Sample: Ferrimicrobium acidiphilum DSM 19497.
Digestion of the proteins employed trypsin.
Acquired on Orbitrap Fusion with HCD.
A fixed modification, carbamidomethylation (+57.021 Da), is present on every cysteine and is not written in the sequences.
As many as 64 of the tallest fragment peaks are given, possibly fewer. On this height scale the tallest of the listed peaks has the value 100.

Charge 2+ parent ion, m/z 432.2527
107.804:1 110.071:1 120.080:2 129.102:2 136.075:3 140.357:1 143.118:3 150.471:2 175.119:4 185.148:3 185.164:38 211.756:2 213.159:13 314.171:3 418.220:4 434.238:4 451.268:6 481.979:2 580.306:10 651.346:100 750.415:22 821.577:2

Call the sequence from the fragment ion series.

Given a precursor m/z of 432.2527 and a charge of 2+, the neutral mass equals 862.491 Da.

The y-ion series, read from the C-terminus, with a start of 19.018 (water plus a proton):
y1 175.119: +156.101 = R
y3 451.268: +276.149 = possibly L/I + Y (order not shown)
y4 580.306: +129.038 = E
y5 651.346: +71.040 = A
y6 750.415: +99.069 = V
From the final y ion to the whole peptide (MH+): 113.08 = L/I

Together the steps give LVAE(276.149 Da)R, with each open stretch written as its mass. L is written for L/I.

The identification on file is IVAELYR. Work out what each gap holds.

The gap of 276.149 is LY, calculated 276.147.
Total: 862.491 Da calculated, 862.491 Da from the precursor.

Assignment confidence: secure
Assigned peaks:
y(1) 175.119
y(3) 451.268
y(4) 580.306
y(5) 651.346
y(6) 750.415
b(2) 213.159
y(3)-NH3 434.238
a(2) 185.164
internal-AEL 314.171
imm(Y) 136.075